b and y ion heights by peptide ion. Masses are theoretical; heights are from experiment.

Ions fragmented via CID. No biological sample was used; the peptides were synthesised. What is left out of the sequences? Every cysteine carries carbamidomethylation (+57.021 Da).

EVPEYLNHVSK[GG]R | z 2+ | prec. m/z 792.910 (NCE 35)
417.26  100 [y2]
504.29  900 [y3]
565.81  800 [y8 2+]
603.36  400 [y4]
618.28  200 [b5]
678.85  10000 [y10 2+]
728.39  900 [y11 2+]
731.36  200 [b6]
740.42  600 [y5]
854.46  700 [y6]
967.54  600 [y7]
982.46  100 [b8]
1081.53  300 [b9]
1130.61  300 [y8]
1356.70  300 [y10]

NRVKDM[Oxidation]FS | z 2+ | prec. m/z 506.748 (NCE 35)
253.12  500 [y2]
271.15  1300 [b2]
307.17  100 [b5 2+]
370.22  900 [b3]
371.68  200 [y6 2+]
380.69  700 [b6 2+]
400.15  1100 [y3]
449.73  200 [y7 2+]
454.23  3701 [b7 2+]
498.31  10000 [b4]
613.34  2700 [b5]
643.28  200 [y5]
742.34  700 [y6]
760.38  600 [b6]

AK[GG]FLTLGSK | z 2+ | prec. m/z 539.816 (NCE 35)
234.14  200 [y2]
253.15  1000 [y5 2+]
291.17  900 [y3]
314.18  1600 [b2]
404.25  1000 [y4]
461.25  1200 [b3]
504.30  1400 [y8 2+]
505.30  2300 [y5]
574.33  700 [b4]
618.38  2200 [y6]
675.38  300 [b5]
765.45  10000 [y7]
788.47  600 [b6]
845.49  200 [b7]
932.52  300 [b8]

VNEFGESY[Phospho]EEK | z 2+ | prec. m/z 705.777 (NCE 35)
214.12  800 [b2]
276.16  400 [y2]
343.16  2000 [b3]
405.20  300 [y3]
432.65  200 [y6 2+]
461.17  300 [y7 2+]
490.23  1801 [b4]
534.70  800 [y8 2+]
547.25  500 [b5]
599.22  1200 [y9 2+]
648.23  1700 [y4]
656.24  3899 [y10 2+]
676.29  1600 [b6]
735.26  3899 [y5]
763.33  400 [b7]
864.30  600 [y6]
921.32  10000 [y7]
1006.36  400 [b8]
1068.39  6602 [y8]
1135.40  600 [b9]
1197.43  2600 [y9]
1264.44  900 [b10]
1311.48  200 [y10]

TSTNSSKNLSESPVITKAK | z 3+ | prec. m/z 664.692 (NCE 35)
218.15  200 [y2]
280.69  100 [y5 2+]
346.24  100 [y3]
353.67  100 [b7 2+]
378.75  1500 [y7 2+]
404.18  100 [b4]
410.69  200 [b8 2+]
422.27  2000 [y8 2+]
447.29  1000 [y4]
467.24  200 [b9 2+]
486.79  500 [y9 2+]
491.21  200 [b5]
510.75  200 [b10 2+]
530.31  1300 [y10 2+]
560.38  1801 [y5]
575.27  700 [b11 2+]
578.24  500 [b6]
586.85  700 [y11 2+]
618.79  1300 [b12 2+]
643.87  4500 [y12 2+]
659.45  100 [y6]
706.34  300 [b7]
716.85  400 [b14 2+]
751.43  300 [y14 2+]
756.50  4700 [y7]
773.39  1200 [b15 2+]
794.95  200 [y15 2+]
820.38  500 [b8]
823.92  300 [b16 2+]
843.53  2900 [y8]
851.97  6299 [y16 2+]
887.96  300 [b17 2+]
902.49  10000 [y17 2+]
923.48  1100 [b18 2+]
933.46  900 [b9]
946.01  800 [y18 2+]
972.57  1000 [y9]
1020.50  200 [b10]
1059.60  900 [y10]
1149.54  600 [b11]
1236.57  300 [b12]